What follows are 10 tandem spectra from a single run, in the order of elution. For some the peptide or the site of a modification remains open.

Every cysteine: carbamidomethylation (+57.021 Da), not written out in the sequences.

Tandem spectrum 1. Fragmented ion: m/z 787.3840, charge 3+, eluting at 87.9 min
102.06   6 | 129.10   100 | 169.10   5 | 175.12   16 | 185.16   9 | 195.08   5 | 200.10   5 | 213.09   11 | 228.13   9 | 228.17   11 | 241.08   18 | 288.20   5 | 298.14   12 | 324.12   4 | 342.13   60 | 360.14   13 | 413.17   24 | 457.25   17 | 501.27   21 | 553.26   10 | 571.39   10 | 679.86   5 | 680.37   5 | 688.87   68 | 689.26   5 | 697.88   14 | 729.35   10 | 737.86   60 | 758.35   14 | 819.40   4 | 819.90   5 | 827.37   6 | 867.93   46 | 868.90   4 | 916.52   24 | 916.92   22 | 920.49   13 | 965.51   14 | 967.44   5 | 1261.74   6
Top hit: VKAQTPPGPSLSGSKS[Phospho]PCPQEK
Chance of being right: 0.75
Other candidates: VKAQTPPGPSLS[Phospho]GSKSPCPQEK (prob. 0.05)
The peaks do not settle the modification site.
What each peak is under the best match: 102.06 = immonium E, 129.10 = y1-H2O, 228.17 = b2, 501.27 = y4, 758.35 = y6, 819.40 = y16-H3PO4++, 819.90 = y16-H3PO4++ isotope, 827.37 = y7-H3PO4, 867.93 = y17-H3PO4++, 916.92 = y17++, 967.44 = y18++

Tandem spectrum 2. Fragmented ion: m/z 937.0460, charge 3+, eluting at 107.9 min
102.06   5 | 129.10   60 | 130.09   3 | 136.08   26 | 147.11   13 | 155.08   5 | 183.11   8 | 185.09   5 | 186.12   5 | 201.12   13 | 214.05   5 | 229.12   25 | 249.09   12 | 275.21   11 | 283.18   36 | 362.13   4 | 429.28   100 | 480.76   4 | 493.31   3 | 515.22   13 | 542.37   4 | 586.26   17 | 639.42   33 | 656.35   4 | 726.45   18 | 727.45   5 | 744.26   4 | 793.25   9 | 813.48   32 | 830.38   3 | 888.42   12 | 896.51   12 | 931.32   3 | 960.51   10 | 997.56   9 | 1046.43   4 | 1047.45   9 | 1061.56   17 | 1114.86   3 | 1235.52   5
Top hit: LDSS[Phospho]EM[Oxidation]DHSENEDYTM[Oxidation]SSPLPGKK
Chance of being right: 0.30
Other candidates: LDSSEM[Oxidation]DHS[Phospho]ENEDYTM[Oxidation]SSPLPGKK (prob. 0.30); LDS[Phospho]SEM[Oxidation]DHSENEDYTM[Oxidation]SSPLPGKK (prob. 0.25)
The peaks do not settle the modification site.
What each peak is under the best match: 102.06 = immonium E, 129.10 = y1-H2O, 130.09 = y1-NH3, 136.08 = immonium Y, 147.11 = y1, 155.08 = int. PG, 185.09 = int. SP, 186.12 = int. GK, 201.12 = a2, 229.12 = b2, 249.09 = int. TM[Oxidation], 275.21 = y2, 283.18 = int. PGK, 429.28 = y4, 480.76 = y9++, 493.31 = int. PLPGK, 542.37 = y5, 639.42 = y6, 726.45 = y7, 744.26 = b13-H3PO4++, 793.25 = b13++, 813.48 = y8, 960.51 = y9, 997.56 = y10-CH4SO, 1061.56 = y10

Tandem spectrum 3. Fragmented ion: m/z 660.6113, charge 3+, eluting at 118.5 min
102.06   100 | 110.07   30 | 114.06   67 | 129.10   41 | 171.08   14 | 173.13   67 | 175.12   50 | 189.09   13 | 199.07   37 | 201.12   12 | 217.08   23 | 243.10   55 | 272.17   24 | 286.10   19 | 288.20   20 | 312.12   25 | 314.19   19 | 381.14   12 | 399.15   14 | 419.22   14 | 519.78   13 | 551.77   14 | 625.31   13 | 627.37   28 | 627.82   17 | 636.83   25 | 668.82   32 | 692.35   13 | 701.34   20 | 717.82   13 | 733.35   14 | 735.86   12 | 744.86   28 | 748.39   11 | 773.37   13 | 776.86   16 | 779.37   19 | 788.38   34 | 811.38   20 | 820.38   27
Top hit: [Acetyl]-AESSESFTM[Oxidation]ASS[Phospho]PAQRR
Chance of being right: 0.75
Other candidates: [Acetyl]-AESSESFTM[Oxidation]AS[Phospho]SPAQRR (prob. 0.15); [Acetyl]-AESSESFT[Phospho]M[Oxidation]ASSPAQRR (prob. 0.05)
The peaks do not settle the modification site.
What each peak is under the best match: 102.06 = immonium E, 114.06 = b1, 175.12 = y1, 243.10 = b2, 312.12 = b3-H2O, 314.19 = y5++, 399.15 = b4-H2O, 551.77 = y10-H3PO4++, 625.31 = y11-H3PO4++, 627.37 = y5, 668.82 = y12-H3PO4++, 717.82 = y12++, 733.35 = y13-H3PO4++, 776.86 = y14-H3PO4++, 820.38 = y15-H3PO4++

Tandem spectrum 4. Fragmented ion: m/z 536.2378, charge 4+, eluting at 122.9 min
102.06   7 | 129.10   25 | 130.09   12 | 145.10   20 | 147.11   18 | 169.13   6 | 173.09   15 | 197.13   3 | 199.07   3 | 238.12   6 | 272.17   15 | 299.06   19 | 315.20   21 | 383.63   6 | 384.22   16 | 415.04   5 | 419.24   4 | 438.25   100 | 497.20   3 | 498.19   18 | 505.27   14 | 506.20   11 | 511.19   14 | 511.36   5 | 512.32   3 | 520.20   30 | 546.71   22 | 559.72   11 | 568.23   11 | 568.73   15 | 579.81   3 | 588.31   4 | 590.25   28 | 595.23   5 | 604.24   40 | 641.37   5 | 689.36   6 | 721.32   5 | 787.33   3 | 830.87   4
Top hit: S[Phospho]ETAPAETATPAPVEKS[Phospho]PAK
Chance of being right: 0.35
Other candidates: SETAPAETAT[Phospho]PAPVEKS[Phospho]PAK (prob. 0.35); SET[Phospho]APAETATPAPVEKS[Phospho]PAK (prob. 0.10); SETAPAET[Phospho]ATPAPVEKS[Phospho]PAK (prob. 0.05)
The peaks do not settle the modification site.
What each peak is under the best match: 102.06 = immonium E, 129.10 = y1-H2O, 130.09 = y1-NH3, 147.11 = y1, 199.07 = b2-H3PO4, 315.20 = y3, 384.22 = y4-H3PO4, 419.24 = y8-H3PO4++, 512.32 = y5-H3PO4, 641.37 = y6-H3PO4, 721.32 = y6-H2O, 830.87 = b16++

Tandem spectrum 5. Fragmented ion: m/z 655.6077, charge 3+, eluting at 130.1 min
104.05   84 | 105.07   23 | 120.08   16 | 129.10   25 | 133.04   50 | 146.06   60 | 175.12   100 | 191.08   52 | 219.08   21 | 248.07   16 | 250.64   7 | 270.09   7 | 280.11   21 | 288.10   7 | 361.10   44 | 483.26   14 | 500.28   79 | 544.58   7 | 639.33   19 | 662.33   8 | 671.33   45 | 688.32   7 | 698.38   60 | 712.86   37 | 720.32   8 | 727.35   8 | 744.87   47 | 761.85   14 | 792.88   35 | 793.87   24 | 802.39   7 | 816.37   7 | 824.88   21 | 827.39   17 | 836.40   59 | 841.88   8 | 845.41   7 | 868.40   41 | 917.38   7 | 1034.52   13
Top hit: MSCFSRPSM[Oxidation]S[Phospho]PTPLDR
Chance of being right: 0.75
Other candidates: MSCFSRPS[Phospho]M[Oxidation]SPTPLDR (prob. 0.10)
The peaks do not settle the modification site.
What each peak is under the best match: 104.05 = immonium M, 120.08 = immonium F, 133.04 = immonium C(cam), 175.12 = y1, 191.08 = a2, 219.08 = b2, 248.07 = int. SC, 250.64 = y4++, 361.10 = b3-H2O, 483.26 = y4-NH3, 500.28 = y4, 671.33 = y12-H3PO4++, 688.32 = y12-CH4SO++, 698.38 = y6, 720.32 = y12++, 744.87 = y13-H3PO4++, 824.88 = y14-H3PO4++, 868.40 = y15-H3PO4++, 917.38 = y15++

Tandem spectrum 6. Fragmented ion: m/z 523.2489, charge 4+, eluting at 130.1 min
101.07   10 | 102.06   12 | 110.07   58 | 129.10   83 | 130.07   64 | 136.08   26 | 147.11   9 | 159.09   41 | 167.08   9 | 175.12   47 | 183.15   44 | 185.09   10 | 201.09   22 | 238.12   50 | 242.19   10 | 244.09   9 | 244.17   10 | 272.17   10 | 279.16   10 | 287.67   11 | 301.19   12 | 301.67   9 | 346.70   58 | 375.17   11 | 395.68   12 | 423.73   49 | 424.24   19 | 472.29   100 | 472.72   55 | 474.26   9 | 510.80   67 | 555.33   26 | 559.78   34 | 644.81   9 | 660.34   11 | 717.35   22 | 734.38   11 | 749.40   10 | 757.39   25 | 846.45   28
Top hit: KLSSWDQAETPGHT[Phospho]PSLR
Chance of being right: 0.99
Monoisotopic mass: 2088.9630 Da; Mass error: +1.7 ppm; Cleavages seen: 7 of 17; Order not shown by the fragments: K1-L2, S3-W5, Q7-T10, P11-G12, H13-T14, P15-L17
What each peak is: 101.07 = immonium Q, 102.06 = immonium E, 110.07 = immonium H, 159.09 = immonium W, 167.08 = int. PS-H2O, 175.12 = y1, 185.09 = int. PS, 201.09 = int. AE, 242.19 = b2, 244.09 = int. DQ, 301.67 = b5++, 346.70 = y6-H3PO4++, 395.68 = y6++, 423.73 = y8-H3PO4++, 472.29 = y4, 472.72 = y8++, 474.26 = y9-H3PO4++, 555.33 = y5-H3PO4, 717.35 = b6, 749.40 = y7-H3PO4, 846.45 = y8-H3PO4

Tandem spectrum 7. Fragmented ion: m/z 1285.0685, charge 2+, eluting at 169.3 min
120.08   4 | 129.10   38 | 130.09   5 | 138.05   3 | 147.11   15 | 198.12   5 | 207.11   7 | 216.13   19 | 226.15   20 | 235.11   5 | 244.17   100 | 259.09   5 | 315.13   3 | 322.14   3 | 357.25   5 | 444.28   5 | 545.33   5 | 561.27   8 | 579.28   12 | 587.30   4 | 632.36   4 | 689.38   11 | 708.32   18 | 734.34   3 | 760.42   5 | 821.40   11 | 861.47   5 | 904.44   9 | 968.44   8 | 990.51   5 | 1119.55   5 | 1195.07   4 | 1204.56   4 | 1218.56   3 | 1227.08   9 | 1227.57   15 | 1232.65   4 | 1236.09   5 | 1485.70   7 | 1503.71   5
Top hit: SFSKEELM[Oxidation]SS[Phospho]DLEETAGSTSIPK
Chance of being right: 0.65
Other candidates: SFSKEELM[Oxidation]S[Phospho]SDLEETAGSTSIPK (prob. 0.35)
The peaks do not settle the modification site.
What each peak is under the best match: 120.08 = immonium F, 129.10 = y1-H2O, 130.09 = y1-NH3, 147.11 = y1, 198.12 = int. SK-H2O, 207.11 = a2, 216.13 = int. SK, 226.15 = y2-H2O, 235.11 = b2, 244.17 = y2, 259.09 = int. EE, 322.14 = b3, 357.25 = y3, 444.28 = y4, 545.33 = y5, 561.27 = b5-H2O, 579.28 = b5, 632.36 = y6, 689.38 = y7, 708.32 = b6, 760.42 = y8, 821.40 = b7, 861.47 = y9, 904.44 = b8-CH4SO, 968.44 = b8, 990.51 = y10, 1119.55 = y11, 1232.65 = y12, 1236.09 = precursor-H3PO4++, 1503.71 = y15-H3PO4

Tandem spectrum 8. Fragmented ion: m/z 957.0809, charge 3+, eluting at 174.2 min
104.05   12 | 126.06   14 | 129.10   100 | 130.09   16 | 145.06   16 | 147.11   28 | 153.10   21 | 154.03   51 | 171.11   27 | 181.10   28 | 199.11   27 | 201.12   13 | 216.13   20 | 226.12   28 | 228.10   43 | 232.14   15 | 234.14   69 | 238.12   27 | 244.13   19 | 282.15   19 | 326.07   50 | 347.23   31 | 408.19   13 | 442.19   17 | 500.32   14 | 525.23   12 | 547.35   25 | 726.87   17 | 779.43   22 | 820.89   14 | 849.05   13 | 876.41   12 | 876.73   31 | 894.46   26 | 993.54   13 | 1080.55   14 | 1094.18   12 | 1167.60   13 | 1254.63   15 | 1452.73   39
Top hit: SGT[Phospho]PTQDEM[Oxidation]MDKPTSSSVDTMSLLSK
Chance of being right: 0.45
Other candidates: SGT[Phospho]PTQDEMM[Oxidation]DKPTSSSVDTMSLLSK (prob. 0.45)
The peaks do not settle the modification site.
What each peak is under the best match: 104.05 = immonium M, 129.10 = y1-H2O, 130.09 = y1-NH3, 145.06 = b2, 147.11 = y1, 171.11 = int. PT-CO, 181.10 = int. PT-H2O, 199.11 = int. PT, 201.12 = int. SL, 216.13 = y2-H2O, 228.10 = b3-H3PO4, 234.14 = y2, 244.13 = int. DK, 326.07 = b3, 347.23 = y3, 442.19 = int. PTQD, 547.35 = y5, 726.87 = y14++, 779.43 = y7, 894.46 = y8, 993.54 = y9, 1080.55 = y10, 1167.60 = y11, 1254.63 = y12, 1452.73 = y14

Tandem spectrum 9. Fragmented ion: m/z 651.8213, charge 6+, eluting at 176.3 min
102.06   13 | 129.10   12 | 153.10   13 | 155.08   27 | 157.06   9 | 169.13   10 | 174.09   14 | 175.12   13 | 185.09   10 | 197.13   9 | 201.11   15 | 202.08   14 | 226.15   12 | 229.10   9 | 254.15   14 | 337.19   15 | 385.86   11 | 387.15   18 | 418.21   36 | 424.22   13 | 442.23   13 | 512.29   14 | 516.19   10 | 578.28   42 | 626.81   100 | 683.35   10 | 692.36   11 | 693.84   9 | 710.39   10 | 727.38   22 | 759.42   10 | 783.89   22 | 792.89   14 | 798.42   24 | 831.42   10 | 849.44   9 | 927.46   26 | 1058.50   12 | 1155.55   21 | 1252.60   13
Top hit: NSPVTKT[Phospho]PPRDLPTIPGVTSPSSDEPPMEASQSHLR
Chance of being right: 0.60
Other candidates: NSPVT[Phospho]KTPPRDLPTIPGVTSPSSDEPPMEASQSHLR (prob. 0.15); NS[Phospho]PVTKTPPRDLPTIPGVTSPSSDEPPMEASQSHLR (prob. 0.10)
The peaks do not settle the modification site.
What each peak is under the best match: 102.06 = immonium E, 155.08 = int. PG, 169.13 = int. PV-CO, 174.09 = a2, 175.12 = y1, 185.09 = int. SP, 197.13 = int. PV, 201.11 = int. PM-CO, 202.08 = b2, 229.10 = int. PM, 254.15 = int. PGV, 385.86 = y10+++, 387.15 = int. PSSD, 418.21 = y11+++, 442.23 = int. PGVTS, 512.29 = y4, 516.19 = int. PSSDE, 578.28 = y10++, 626.81 = y11++, 693.84 = b12++, 710.39 = b7-H3PO4, 727.38 = y6, 783.89 = b14-H2O++, 792.89 = b14++, 798.42 = y7, 849.44 = b15++, 927.46 = y8, 1058.50 = y9, 1155.55 = y10, 1252.60 = y11

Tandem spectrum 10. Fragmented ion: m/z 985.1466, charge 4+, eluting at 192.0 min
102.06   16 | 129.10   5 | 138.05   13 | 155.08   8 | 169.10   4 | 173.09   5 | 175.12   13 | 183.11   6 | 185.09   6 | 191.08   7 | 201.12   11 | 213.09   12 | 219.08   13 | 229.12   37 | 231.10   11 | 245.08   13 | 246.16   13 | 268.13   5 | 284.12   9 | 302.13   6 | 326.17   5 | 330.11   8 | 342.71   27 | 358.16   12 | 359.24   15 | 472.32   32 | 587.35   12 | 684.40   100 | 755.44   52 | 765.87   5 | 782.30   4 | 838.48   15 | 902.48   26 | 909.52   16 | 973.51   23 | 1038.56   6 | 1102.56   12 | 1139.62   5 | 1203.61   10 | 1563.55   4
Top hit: IDEPST[Phospho]PYHSMMGDDEDACSDTEATEAM[Oxidation]APDILAR
Chance of being right: 0.40
Other candidates: IDEPSTPYHS[Phospho]MMGDDEDACSDTEATEAM[Oxidation]APDILAR (prob. 0.20); IDEPS[Phospho]TPYHSMMGDDEDACSDTEATEAM[Oxidation]APDILAR (prob. 0.15); IDEPSTPYHSMMGDDEDACS[Phospho]DTEATEAM[Oxidation]APDILAR (prob. 0.10)
The peaks do not settle the modification site.
What each peak is under the best match: 102.06 = immonium E, 155.08 = int. AT-H2O, 169.10 = int. AP, 173.09 = int. AT, 175.12 = y1, 185.09 = int. PS, 191.08 = int. SM-CO, 201.12 = a2, 213.09 = int. PD, 219.08 = int. SM, 229.12 = b2, 231.10 = int. TE, 245.08 = int. DE, 246.16 = y2, 284.12 = int. APD, 302.13 = int. TEA, 326.17 = int. PDI, 342.71 = y6++, 358.16 = b3, 359.24 = y3, 472.32 = y4, 587.35 = y5, 684.40 = y6, 755.44 = y7, 838.48 = y8-CH4SO, 902.48 = y8, 909.52 = y9-CH4SO, 973.51 = y9, 1038.56 = y10-CH4SO, 1102.56 = y10, 1203.61 = y11

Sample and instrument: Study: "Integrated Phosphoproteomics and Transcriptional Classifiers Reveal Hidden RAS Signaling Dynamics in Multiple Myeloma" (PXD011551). Species sampled: Homo sapiens. Cells lysed in guanidine HCl, trypsin digested, desalted on C18, phosphopeptides enriched by Fe3+-IMAC; nanoLC 3.5 h gradient on C18, Q Exactive Plus, data-dependent HCD, label-free. Proteins were cut into peptides with trypsin. Instrument used: Q Exactive Plus. Fragmentation used: HCD.